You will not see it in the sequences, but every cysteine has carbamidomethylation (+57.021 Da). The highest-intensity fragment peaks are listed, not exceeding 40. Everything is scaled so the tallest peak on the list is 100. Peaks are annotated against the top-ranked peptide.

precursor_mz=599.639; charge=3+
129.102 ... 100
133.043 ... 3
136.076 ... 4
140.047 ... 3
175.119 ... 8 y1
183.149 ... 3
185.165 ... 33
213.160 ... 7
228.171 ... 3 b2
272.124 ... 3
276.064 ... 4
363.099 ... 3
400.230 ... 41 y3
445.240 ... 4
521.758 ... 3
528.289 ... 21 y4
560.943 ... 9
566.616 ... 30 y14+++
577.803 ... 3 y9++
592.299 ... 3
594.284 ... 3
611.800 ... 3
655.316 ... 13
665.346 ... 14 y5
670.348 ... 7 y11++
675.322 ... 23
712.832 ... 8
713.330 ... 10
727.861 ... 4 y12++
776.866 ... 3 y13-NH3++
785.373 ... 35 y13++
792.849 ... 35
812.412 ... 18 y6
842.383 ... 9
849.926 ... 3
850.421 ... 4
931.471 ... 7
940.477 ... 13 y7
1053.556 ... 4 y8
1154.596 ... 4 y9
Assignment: VKDDNATIQFHQPQR [high]
Mods: none
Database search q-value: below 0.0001
Precursor neutral mass: 1795.895 Da
Residues the ladder does not order: N5-A6, P13-Q14

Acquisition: The origin of the sample is Nematostella vectensis. Proteins were digested with trypsin. How were the spectra acquired? On Q Exactive, using HCD.